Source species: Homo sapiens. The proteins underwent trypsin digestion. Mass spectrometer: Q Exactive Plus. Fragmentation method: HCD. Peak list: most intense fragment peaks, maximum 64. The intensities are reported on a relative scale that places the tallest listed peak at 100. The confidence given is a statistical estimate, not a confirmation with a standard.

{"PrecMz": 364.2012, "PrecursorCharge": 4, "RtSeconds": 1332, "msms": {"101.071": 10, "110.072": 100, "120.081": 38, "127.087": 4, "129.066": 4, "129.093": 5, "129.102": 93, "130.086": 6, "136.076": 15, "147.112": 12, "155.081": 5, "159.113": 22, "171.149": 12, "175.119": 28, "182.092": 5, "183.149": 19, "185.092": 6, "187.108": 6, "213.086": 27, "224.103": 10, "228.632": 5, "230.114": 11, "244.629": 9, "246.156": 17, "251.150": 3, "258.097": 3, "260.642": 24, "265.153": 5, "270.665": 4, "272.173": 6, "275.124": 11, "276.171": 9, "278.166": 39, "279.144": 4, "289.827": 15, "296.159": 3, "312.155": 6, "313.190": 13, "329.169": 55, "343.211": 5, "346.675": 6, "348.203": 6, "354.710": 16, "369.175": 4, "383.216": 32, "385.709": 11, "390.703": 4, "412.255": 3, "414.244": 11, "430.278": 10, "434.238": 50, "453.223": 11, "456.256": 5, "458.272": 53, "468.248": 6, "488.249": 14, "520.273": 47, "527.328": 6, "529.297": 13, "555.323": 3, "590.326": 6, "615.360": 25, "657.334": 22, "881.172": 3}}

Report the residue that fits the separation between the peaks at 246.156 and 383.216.
The residue matching the gap of 137.060 is histidine (H), residue mass 137.059.

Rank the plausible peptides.
#1 FKPDVPLHHHAR - 99%

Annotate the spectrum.
110.07  immonium H
329.17  y5++
434.24  y7++
520.27  y4+
120.08  immonium F
383.22  y3+
175.12  y1+
213.09  internal PD
260.64  y4++
657.33  y5+
246.16  y2+
289.83  y7+++
488.25  b4+
385.71  y6++
275.12  internal HH
244.63  b4++
276.17  b2+
312.16  internal PDV
185.09  internal PD-CO
348.20  internal PLH
251.15  internal LH

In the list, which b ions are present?
b2 and b4.

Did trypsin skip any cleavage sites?
It has none.

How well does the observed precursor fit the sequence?
The theoretical m/z is 364.2007, which gives an error of +1.3 ppm.

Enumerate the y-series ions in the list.
y1, y2, y3, y4, y5, y6 and y7.